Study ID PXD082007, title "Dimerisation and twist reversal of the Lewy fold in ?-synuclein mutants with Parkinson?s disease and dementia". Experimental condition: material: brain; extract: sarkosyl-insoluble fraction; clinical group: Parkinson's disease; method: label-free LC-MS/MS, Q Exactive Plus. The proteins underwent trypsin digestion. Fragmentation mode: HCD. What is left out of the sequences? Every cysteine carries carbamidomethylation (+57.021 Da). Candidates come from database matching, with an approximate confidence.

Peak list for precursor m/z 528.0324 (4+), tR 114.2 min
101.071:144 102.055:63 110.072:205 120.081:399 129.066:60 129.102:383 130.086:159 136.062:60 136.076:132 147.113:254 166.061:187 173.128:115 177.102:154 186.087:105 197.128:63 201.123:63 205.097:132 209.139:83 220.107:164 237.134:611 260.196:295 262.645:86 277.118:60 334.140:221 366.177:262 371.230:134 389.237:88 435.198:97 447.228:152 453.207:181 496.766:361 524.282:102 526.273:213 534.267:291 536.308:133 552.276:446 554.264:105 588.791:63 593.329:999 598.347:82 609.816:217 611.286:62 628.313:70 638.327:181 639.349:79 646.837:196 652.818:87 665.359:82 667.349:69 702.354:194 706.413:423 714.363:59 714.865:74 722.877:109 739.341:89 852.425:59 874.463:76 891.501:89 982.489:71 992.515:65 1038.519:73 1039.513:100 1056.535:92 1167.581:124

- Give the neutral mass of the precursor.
  Mass (neutral) 2108.100 Da, computed as (m/z − 1.00728) × 4.

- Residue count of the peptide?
  It contains 19 residues.

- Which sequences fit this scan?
  - VHESVIGRNPEGQLGFELK, confident, 99%

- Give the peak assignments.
  immonium Q: 101.071
immonium E: 102.055
immonium H: 110.072
immonium F: 120.081
y1-H2O: 129.102
y1-NH3: 130.086
y1: 147.113
internal GF-CO: 177.102
internal GQ: 186.087
internal GF: 205.097
a2: 209.139
b2: 237.134
y2: 260.196
internal FE: 277.118
internal GFE: 334.140
b3: 366.177
y3-H2O: 371.230
y3: 389.237
b4-H2O: 435.198
b4: 453.207
b9^2+: 496.766
a5: 524.282
b5-H2O: 534.267
y4: 536.308
b5: 552.276
y5: 593.329
b11^2+: 609.816
b12^2+: 638.327
b6: 665.359
b13^2+: 702.354
y6: 706.413
y13-NH3^2+: 714.363
y13-NH3^2+ isotope: 714.865
y13^2+: 722.877
b16-NH3^2+: 852.425
y8-NH3: 874.463
y8: 891.501
b9: 992.515

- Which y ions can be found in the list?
  y1, y2, y3, y4, y5, y6, y8 and y13.